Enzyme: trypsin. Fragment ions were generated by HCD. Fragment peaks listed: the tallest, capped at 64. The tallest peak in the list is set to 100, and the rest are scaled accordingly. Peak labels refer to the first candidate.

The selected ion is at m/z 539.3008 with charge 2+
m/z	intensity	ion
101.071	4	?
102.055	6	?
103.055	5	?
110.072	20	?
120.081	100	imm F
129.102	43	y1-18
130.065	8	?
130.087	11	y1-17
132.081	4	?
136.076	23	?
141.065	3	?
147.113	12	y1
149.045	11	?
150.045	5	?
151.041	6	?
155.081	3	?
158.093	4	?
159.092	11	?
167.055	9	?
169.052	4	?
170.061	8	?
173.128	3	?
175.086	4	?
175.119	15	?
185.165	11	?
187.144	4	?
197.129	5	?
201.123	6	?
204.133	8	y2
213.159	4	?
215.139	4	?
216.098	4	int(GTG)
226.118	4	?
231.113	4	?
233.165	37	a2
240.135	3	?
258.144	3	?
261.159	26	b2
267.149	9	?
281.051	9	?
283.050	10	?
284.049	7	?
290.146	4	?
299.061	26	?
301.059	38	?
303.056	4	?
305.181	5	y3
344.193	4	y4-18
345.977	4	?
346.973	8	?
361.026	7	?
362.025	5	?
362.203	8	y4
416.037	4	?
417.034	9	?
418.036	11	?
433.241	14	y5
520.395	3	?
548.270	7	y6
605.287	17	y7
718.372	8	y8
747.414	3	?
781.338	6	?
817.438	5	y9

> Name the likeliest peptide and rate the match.
FLVIGN(+0.98)AGTGK [99%]

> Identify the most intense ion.
The signal at m/z 120.081 corresponds to imm F, namely the immonium ion of phenylalanine.

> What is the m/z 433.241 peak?
It is y5 at m/z 433.241: the last 5 residues (AGTGK), charge 1+.

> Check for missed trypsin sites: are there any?
No site was missed.

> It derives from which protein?
Ras-related protein Rab-4A (RAB4A, P20338), residues 16 to 26.